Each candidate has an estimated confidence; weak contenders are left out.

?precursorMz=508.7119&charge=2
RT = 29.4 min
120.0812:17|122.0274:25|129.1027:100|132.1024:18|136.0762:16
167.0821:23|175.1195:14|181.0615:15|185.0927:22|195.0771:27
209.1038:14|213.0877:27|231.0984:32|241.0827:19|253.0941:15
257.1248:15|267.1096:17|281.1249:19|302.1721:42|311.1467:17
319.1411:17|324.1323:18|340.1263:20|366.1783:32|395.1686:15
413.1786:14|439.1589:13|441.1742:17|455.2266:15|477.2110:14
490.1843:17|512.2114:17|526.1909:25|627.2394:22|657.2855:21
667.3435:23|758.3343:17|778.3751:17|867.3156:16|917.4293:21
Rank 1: EETSDHADL
Match confidence: 99%
Modifications: none | Molecular formula: C40H61N11O20 | Calculated mass: 1015.4094 Da | Precursor mass error: -0.2 ppm | Explained intensity: 16% | Backbone bonds with an ion: 4 of 8 | Protein: Selenoprotein M (SELENOM, Q8WWX9) | Protein positions: 137-145 | Organism: Homo sapiens | Measured neutral mass: 1015.409 Da | Order not fixed by the main ion series: S4-D5, H6-D8
Peak identities: 231.0984 -> a2, 657.2855 -> y6, 241.0827 -> b2-H2O, 132.1024 -> y1, 758.3343 -> y7, 867.3156 -> b8-H2O, 455.2266 -> y4

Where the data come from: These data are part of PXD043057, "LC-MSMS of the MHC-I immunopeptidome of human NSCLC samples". Taxon: Homo sapiens. The sample: material: lung tumor tissue; clinical group: non-small cell lung carcinoma; extract: MHC class I immunoprecipitation (W6/32), eluted peptides. Undigested sample; no protease applied. Source instrument: orbitrap.